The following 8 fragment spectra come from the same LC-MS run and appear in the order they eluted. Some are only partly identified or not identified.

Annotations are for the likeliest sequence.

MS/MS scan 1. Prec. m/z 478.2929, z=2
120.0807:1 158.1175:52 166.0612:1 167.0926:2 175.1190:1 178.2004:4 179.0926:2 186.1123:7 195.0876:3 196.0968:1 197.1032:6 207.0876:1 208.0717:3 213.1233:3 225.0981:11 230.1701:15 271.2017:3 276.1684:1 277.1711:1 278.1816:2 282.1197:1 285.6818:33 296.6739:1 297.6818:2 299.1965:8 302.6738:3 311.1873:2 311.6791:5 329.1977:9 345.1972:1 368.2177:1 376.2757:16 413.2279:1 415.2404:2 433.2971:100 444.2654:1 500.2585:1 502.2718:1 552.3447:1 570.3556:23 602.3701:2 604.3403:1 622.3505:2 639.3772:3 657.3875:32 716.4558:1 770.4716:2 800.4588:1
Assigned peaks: no ion series assigned
Peptide call: not identified

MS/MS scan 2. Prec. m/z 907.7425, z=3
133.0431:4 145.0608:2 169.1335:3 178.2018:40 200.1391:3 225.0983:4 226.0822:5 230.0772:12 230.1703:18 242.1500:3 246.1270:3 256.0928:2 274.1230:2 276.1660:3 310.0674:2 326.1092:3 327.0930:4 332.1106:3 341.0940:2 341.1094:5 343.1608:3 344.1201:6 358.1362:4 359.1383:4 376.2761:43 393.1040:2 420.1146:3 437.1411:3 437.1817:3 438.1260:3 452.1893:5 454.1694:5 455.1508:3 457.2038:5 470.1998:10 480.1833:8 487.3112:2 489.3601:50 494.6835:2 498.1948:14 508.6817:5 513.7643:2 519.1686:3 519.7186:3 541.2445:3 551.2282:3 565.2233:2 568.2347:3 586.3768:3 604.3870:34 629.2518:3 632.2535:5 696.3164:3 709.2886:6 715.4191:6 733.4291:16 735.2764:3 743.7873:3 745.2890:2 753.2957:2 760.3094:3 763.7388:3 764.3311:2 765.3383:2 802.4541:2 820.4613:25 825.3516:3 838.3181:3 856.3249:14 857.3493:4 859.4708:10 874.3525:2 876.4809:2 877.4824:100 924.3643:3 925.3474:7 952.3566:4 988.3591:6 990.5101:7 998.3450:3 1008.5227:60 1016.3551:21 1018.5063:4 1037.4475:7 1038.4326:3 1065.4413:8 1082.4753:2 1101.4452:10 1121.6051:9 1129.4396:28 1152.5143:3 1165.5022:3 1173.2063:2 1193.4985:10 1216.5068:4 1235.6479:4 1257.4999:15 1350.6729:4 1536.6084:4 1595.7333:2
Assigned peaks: 376.2761 is y1 | 489.3601 is y2 | 604.3870 is y3 | 733.4291 is y4 | 820.4613 is y5 | 877.4824 is y6 | 1008.5227 is y7 | 1121.6051 is y8 | 1235.6479 is y9 | 1350.6729 is y10 | 498.1948 is b5 | 709.2886 is b7 | 856.3249 is b8 | 1016.3551 is b9 | 508.6817 is b9^2 | 1129.4396 is b10 | 565.2233 is b10^2 | 1257.4999 is b11 | 629.2518 is b11^2 | 743.7873 is b13^2 | 857.3493 is b15^2 | 586.3768 is y3-18 | 715.4191 is y4-18 | 802.4541 is y5-18 | 859.4708 is y6-18 | 990.5101 is y7-18 | 256.0928 is b3-18 | 480.1833 is b5-18 | 838.3181 is b8-18 | 952.3566 is b9-64 | 998.3450 is b9-18 | 1065.4413 is b10-64 | 1193.4985 is b11-64 | 735.2764 is b13-17^2 | 1536.6084 is b14-64 | 145.0608 is a2 | 470.1998 is a5 | 988.3591 is a9 | 1101.4452 is a10 | 225.0983 is int(SH) | 230.0772 is int(ND) | 242.1500 is int(LQ) | 246.1270 is int(C[Carbamidomethyl]L-28) | 274.1230 is int(C[Carbamidomethyl]L) | 332.1106 is int(SED) | 343.1608 is int(DNL) | 344.1201 is int(NDN) | 358.1362 is int(QND) | 359.1383 is int(PNM[Oxidation]) | 457.2038 is int(NDNL) | 519.1686 is int(PNM[Oxidation]C[Carbamidomethyl]) | 632.2535 is int(PNM[Oxidation]C[Carbamidomethyl]L) | 760.3094 is int(PNM[Oxidation]C[Carbamidomethyl]LQ) | 133.0431 is C(cam) immonium | 230.1703 is intact tag
Peptide call: DGTSHPNM[Oxidation]C[Carbamidomethyl]LQNDNLMGSEDLK[TMT6plex] (0.99)
Mods: oxidation on M8, carbamidomethylation on C9 and a TMT 6/10/11-plex tag on K22 | Cleavages seen: 16 of 21 | Protein match: Pyrethroid hydrolase Ces2e (Ces2e, Q8BK48)

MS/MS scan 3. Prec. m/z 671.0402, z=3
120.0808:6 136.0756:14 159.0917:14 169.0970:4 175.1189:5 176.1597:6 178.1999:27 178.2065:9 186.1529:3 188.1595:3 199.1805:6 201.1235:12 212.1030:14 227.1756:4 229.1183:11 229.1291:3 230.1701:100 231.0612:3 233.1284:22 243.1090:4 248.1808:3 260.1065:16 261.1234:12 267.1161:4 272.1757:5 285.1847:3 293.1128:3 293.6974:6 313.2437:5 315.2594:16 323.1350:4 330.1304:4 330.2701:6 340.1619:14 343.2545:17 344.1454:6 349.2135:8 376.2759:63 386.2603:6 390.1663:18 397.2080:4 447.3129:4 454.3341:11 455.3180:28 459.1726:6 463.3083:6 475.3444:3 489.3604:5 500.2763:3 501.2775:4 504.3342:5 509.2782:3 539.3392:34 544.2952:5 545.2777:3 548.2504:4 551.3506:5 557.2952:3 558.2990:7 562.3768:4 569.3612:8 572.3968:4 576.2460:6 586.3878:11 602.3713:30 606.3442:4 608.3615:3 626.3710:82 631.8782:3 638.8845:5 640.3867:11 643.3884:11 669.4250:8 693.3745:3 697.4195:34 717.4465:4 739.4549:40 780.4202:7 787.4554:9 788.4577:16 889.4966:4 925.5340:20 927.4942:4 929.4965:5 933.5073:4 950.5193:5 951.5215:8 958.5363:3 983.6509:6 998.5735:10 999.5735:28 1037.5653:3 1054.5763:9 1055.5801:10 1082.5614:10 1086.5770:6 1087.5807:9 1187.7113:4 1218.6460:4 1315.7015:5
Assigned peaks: 376.2759 is y1 | 539.3392 is y2 | 626.3710 is y3 | 739.4549 is y4 | 925.5340 is y5 | 1054.5763 is y6 | 455.3180 is b2 | 569.3612 is b3 | 285.1847 is b3^2 | 697.4195 is b4 | 349.2135 is b4^2 | 1086.5770 is b7 | 693.3745 is b9^2 | 608.3615 is y3-18 | 551.3506 is b3-18 | 330.2701 is a1 | 669.4250 is a4 | 340.1619 is int(PNQ) | 390.1663 is int(PYE) | 576.2460 is int(PYEW) | 136.0756 is Y immonium | 159.0917 is W immonium | 230.1701 is intact tag | 1055.5801 is y6 M+1 | 1087.5807 is b7 M+1
Peptide call: K[TMT6plex]PNQPYEWISYK[TMT6plex] (0.98)
Mods: a TMT 6/10/11-plex tag on K1 and a TMT 6/10/11-plex tag on K12 | Cleavages seen: 9 of 11 | Protein match: Long-chain-fatty-acid--CoA ligase 1 (Acsl1, P41216)

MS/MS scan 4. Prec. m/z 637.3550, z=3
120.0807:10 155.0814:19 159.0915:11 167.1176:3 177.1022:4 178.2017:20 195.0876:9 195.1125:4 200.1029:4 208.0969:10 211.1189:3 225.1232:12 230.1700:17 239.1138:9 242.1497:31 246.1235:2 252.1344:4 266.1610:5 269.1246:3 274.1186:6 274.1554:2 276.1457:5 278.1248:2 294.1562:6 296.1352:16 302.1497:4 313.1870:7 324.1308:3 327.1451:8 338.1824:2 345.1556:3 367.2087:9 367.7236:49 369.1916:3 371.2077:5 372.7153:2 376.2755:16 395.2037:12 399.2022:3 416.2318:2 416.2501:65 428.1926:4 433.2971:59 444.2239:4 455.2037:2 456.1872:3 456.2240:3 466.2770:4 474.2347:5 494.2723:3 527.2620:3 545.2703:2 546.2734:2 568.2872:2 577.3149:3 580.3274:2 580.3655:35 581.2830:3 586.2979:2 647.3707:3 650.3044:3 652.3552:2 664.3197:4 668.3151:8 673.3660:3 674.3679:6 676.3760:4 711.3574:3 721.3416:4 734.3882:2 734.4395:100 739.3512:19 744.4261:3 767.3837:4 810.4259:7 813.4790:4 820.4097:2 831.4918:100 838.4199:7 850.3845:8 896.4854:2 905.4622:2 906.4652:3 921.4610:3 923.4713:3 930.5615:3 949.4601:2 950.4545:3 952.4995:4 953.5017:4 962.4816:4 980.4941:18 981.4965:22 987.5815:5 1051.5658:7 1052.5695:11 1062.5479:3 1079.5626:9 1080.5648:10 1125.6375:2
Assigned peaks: 376.2755 is y1 | 433.2971 is y2 | 580.3655 is y3 | 734.4395 is y5 | 367.7236 is y5^2 | 831.4918 is y6 | 416.2501 is y6^2 | 930.5615 is y7 | 987.5815 is y8 | 242.1497 is b2 | 313.1870 is b3 | 586.2979 is b5 | 923.4713 is b8 | 980.4941 is b9 | 1079.5626 is b10 | 225.1232 is b2-17 | 568.2872 is b5-18 | 905.4622 is b8-18 | 962.4816 is b9-18 | 952.4995 is a9 | 1051.5658 is a10 | 155.0814 is int(PG) | 167.1176 is int(PP-28) | 195.0876 is int(HG) | 195.1125 is int(PP) | 200.1029 is int(QA) | 211.1189 is int(TH-28) | 239.1138 is int(TH) | 246.1235 is int(SW-28) | 252.1344 is int(PPG) | 274.1186 is int(SW) | 278.1248 is int(THG-18) | 294.1562 is int(HGV) | 296.1352 is int(THG) | 302.1497 is int(PGF) | 327.1451 is int(ASW-18) | 338.1824 is int(VTH) | 345.1556 is int(ASW) | 395.2037 is int(VTHG) | 399.2022 is int(PPGF) | 444.2239 is int(ASWV) | 456.2240 is int(PPGFG) | 474.2347 is int(SWVT) | 120.0807 is F immonium | 159.0915 is W immonium | 230.1700 is intact tag | 953.5017 is a9 M+1 | 981.4965 is b9 M+1 | 1080.5648 is b10 M+1
Peptide call: LQASWVTHGVPPGFGK[TMT6plex] (0.99)
Mods: a TMT 6/10/11-plex tag on K16 | Cleavages seen: 10 of 15 | Protein match: Dimethylglycine dehydrogenase, mitochondrial (Dmgdh, Q9DBT9)

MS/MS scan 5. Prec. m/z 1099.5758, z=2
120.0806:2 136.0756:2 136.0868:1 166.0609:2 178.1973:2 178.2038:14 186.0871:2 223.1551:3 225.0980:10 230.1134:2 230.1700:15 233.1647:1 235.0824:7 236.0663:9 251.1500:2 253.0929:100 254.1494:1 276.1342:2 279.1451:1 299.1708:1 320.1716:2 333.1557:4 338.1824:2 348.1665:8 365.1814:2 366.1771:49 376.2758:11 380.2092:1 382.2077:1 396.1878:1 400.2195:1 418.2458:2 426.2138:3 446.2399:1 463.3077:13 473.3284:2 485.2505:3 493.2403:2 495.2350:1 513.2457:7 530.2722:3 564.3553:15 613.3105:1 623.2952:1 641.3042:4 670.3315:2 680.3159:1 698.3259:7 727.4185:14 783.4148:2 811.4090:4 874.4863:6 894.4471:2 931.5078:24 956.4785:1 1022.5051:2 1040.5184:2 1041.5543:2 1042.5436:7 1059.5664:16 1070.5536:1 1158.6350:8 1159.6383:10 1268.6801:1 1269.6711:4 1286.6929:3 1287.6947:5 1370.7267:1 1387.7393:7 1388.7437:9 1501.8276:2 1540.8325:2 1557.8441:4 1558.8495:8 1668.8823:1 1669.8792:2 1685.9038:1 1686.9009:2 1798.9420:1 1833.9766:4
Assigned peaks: 376.2758 is y1 | 463.3077 is y2 | 564.3553 is y3 | 727.4185 is y4 | 874.4863 is y5 | 931.5078 is y6 | 1059.5664 is y7 | 1158.6350 is y8 | 1286.6929 is y9 | 1387.7393 is y10 | 1557.8441 is y12 | 1685.9038 is y13 | 253.0929 is b2 | 366.1771 is b3 | 513.2457 is b4 | 641.3042 is b5 | 698.3259 is b6 | 811.4090 is b7 | 1040.5184 is b9 | 1041.5543 is y7-18 | 1042.5436 is y7-17 | 1268.6801 is y9-18 | 1269.6711 is y9-17 | 1370.7267 is y10-17 | 1540.8325 is y12-17 | 1668.8823 is y13-17 | 235.0824 is b2-18 | 348.1665 is b3-18 | 495.2350 is b4-18 | 623.2952 is b5-18 | 680.3159 is b6-18 | 894.4471 is b8-18 | 1022.5051 is b9-18 | 225.0980 is a2 | 338.1824 is a3 | 485.2505 is a4 | 613.3105 is a5 | 670.3315 is a6 | 783.4148 is a7 | 186.0871 is int(QG) | 223.1551 is int(HI-28) | 230.1134 is int(TQ) | 251.1500 is int(HI) | 276.1342 is int(FQ) | 299.1708 is int(QGL) | 333.1557 is int(FQG) | 400.2195 is int(QGLT) | 446.2399 is int(IFQG) | 120.0806 is F immonium | 136.0756 is Y immonium | 230.1700 is intact tag | 1159.6383 is y8 M+1 | 1287.6947 is y9 M+1 | 1388.7437 is y10 M+1 | 1669.8792 is y13-17 M+1 | 1686.9009 is y13 M+1
Peptide call: DHIFQGLTQVQGFYTSK[TMT6plex] (0.99)
Mods: a TMT 6/10/11-plex tag on K17 | Cleavages seen: 15 of 16 | Protein match: Dihydropyrimidine dehydrogenase [NADP(+)] (Dpyd, Q8CHR6)

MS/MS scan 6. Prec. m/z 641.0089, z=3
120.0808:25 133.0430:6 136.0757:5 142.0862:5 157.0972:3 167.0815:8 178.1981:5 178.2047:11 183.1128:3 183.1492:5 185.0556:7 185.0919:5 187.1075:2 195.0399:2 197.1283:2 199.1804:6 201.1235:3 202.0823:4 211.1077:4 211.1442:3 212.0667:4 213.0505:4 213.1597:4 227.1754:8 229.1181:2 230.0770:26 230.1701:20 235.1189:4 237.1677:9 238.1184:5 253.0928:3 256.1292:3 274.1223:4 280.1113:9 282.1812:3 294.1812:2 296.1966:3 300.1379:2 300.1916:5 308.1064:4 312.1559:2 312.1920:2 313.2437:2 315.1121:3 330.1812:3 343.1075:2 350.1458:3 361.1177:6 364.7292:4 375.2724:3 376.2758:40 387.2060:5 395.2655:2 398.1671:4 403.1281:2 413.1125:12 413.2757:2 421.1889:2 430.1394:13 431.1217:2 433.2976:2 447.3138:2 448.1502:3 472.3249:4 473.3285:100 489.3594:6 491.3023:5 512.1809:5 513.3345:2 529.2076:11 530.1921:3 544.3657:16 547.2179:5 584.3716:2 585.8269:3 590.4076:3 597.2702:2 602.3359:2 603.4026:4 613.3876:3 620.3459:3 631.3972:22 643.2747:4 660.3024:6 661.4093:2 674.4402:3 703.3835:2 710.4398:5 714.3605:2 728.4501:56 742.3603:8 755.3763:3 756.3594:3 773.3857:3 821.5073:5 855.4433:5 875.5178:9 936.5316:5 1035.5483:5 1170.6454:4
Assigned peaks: 376.2758 is y1 | 473.3285 is y2 | 237.1677 is y2^2 | 544.3657 is y3 | 631.3972 is y4 | 728.4501 is y5 | 364.7292 is y5^2 | 875.5178 is y6 | 1035.5483 is y7 | 230.0770 is b2 | 361.1177 is b3 | 448.1502 is b4 | 547.2179 is b5 | 660.3024 is b6 | 773.3857 is b7 | 613.3876 is y4-18 | 710.4398 is y5-18 | 212.0667 is b2-18 | 213.0505 is b2-17 | 343.1075 is b3-18 | 430.1394 is b4-18 | 431.1217 is b4-17 | 529.2076 is b5-18 | 530.1921 is b5-17 | 643.2747 is b6-17 | 755.3763 is b7-18 | 756.3594 is b7-17 | 202.0823 is a2 | 157.0972 is int(PS-28) | 167.0815 is int(PS-18) | 185.0919 is int(PS) | 187.1075 is int(SV) | 199.1804 is int(IL-28) | 213.1597 is int(VI) | 227.1754 is int(IL) | 238.1184 is int(PSA-18) | 256.1292 is int(PSA) | 274.1223 is int(IC[Carbamidomethyl]) | 280.1113 is int(C[Carbamidomethyl]F-28) | 282.1812 is int(SVI-18) | 300.1916 is int(SVI) | 308.1064 is int(C[Carbamidomethyl]F) | 387.2060 is int(LIC[Carbamidomethyl]) | 413.2757 is int(SVIL) | 421.1889 is int(IC[Carbamidomethyl]F) | 120.0808 is F immonium | 133.0430 is C(cam) immonium | 230.1701 is intact tag
Peptide call: DNMSVILIC[Carbamidomethyl]FPSAPK[TMT6plex] (0.99)
Mods: carbamidomethylation on C9 and a TMT 6/10/11-plex tag on K15 | Cleavages seen: 13 of 14 | Protein match: Protein phosphatase 1A (Ppm1a, P49443)

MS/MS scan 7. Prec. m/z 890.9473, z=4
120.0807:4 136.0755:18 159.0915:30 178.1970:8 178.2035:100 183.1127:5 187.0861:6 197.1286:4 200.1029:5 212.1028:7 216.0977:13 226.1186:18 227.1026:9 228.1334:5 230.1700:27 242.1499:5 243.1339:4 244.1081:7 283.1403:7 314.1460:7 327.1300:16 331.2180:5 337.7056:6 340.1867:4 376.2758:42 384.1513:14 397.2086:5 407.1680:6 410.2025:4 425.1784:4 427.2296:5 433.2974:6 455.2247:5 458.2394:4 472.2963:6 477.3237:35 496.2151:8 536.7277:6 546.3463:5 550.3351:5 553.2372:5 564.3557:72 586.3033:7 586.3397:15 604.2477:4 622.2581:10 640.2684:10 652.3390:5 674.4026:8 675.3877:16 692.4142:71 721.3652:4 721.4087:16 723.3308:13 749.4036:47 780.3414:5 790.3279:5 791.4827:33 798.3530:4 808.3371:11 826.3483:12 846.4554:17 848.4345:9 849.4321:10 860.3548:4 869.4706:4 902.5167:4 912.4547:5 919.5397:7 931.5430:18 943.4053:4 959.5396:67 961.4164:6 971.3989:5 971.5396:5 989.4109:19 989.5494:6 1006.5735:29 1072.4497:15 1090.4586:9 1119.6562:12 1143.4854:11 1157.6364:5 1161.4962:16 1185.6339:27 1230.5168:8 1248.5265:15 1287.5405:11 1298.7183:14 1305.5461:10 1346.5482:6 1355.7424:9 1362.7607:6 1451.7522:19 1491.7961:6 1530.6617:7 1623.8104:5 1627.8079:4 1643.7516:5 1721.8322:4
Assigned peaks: 376.2758 is y1 | 477.3237 is y2 | 564.3557 is y3 | 692.4142 is y4 | 791.4827 is y5 | 919.5397 is y6 | 1006.5735 is y7 | 1119.6562 is y8 | 1362.7607 is y10 | 1491.7961 is y11 | 425.1784 is b4 | 496.2151 is b5 | 553.2372 is b6 | 640.2684 is b7 | 826.3483 is b8 | 989.4109 is b9 | 1090.4586 is b10 | 1161.4962 is b11 | 1248.5265 is b12 | 1305.5461 is b13 | 1530.6617 is b15 | 1643.7516 is b16 | 546.3463 is y3-18 | 674.4026 is y4-18 | 675.3877 is y4-17 | 337.7056 is y4-18^2 | 902.5167 is y6-17 | 989.5494 is y7-17 | 407.1680 is b4-18 | 622.2581 is b7-18 | 808.3371 is b8-18 | 971.3989 is b9-18 | 1072.4497 is b10-18 | 536.7277 is b10-18^2 | 1143.4854 is b11-18 | 1230.5168 is b12-18 | 1287.5405 is b13-18 | 798.3530 is a8 | 961.4164 is a9 | 200.1029 is int(AQ) | 216.0977 is int(SQ) | 226.1186 is int(PQ) | 228.1334 is int(LN) | 242.1499 is int(QL) | 243.1339 is int(LE) | 244.1081 is int(GW) | 283.1403 is int(GPQ) | 314.1460 is int(NAQ) | 427.2296 is int(QLNA) | 652.3390 is int(PQLNAQ) | 136.0755 is Y immonium | 159.0915 is W immonium | 230.1700 is intact tag
Peptide call: EASHAGSWYTASGPQLNAQLEGWLSQVQSTK[TMT6plex] (0.99)
Mods: a TMT 6/10/11-plex tag on K31 | Cleavages seen: 22 of 30 | Protein match: Protein MEMO1 (Memo1, Q91VH6)

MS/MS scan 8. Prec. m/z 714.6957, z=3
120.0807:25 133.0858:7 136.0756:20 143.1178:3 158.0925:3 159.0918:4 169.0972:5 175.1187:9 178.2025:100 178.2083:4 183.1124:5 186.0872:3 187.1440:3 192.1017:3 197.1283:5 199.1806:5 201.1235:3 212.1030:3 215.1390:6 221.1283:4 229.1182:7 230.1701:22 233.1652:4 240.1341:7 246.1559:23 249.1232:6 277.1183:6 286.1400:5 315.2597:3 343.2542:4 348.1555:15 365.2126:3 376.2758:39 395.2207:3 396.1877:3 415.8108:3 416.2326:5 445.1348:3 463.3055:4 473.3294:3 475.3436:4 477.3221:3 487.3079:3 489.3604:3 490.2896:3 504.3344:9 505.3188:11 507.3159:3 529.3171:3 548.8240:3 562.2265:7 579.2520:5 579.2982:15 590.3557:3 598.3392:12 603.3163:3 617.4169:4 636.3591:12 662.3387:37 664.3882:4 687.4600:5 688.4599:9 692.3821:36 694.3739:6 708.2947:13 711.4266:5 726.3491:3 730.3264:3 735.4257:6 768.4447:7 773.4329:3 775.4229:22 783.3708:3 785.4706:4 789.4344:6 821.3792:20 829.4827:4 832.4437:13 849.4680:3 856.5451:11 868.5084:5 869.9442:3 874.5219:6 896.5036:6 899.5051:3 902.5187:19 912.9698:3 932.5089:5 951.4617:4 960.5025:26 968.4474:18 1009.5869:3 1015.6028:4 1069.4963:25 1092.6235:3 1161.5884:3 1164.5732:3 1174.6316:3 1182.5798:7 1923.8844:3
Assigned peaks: 175.1187 is y1 | 246.1559 is y2 | 579.2520 is y4 | 708.2947 is y5 | 821.3792 is y6 | 968.4474 is y7 | 1069.4963 is y8 | 1182.5798 is y9 | 343.2542 is b1 | 490.2896 is b2 | 662.3387 is b4 | 775.4229 is b5 | 832.4437 is b6 | 960.5025 is b7 | 1174.6316 is b9 | 158.0925 is y1-17 | 562.2265 is y4-17 | 1164.5732 is y9-18 | 598.3392 is b4-64 | 711.4266 is b5-64 | 768.4447 is b6-64 | 896.5036 is b7-64 | 1009.5869 is b8-64 | 315.2597 is a1 | 932.5089 is a7 | 286.1400 is int(GDL) | 120.0807 is F immonium | 159.0918 is W immonium | 230.1701 is intact tag
Peptide call: [TMT6plex]-LM[Oxidation]GDLGQLTFLEW[Dioxidation]DAR (0.90)
Mods: a TMT 6/10/11-plex tag on the N-terminus, oxidation on M2 and dioxidation on W13 | Cleavages seen: 13 of 15 | Protein match: NADH dehydrogenase [ubiquinone] 1 alpha subcomplex subunit 9, mitochondrial (Ndufa9, Q9DC69)

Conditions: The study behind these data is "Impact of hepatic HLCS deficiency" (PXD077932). Sample: Mus musculus. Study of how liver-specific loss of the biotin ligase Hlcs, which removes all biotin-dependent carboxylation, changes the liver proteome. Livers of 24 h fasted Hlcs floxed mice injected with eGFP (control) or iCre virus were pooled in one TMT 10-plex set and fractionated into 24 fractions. Sample conditions: run type: fraction series; material: liver; genotype: Hlcs floxed; time: 24 h fasted; tmt mix: eGFP-injected control and iCre-injected Hlcs liver knockout; fraction: 7. Digestion enzyme: trypsin. Which instrument and fragmentation? Orbitrap Fusion Lumos and HCD.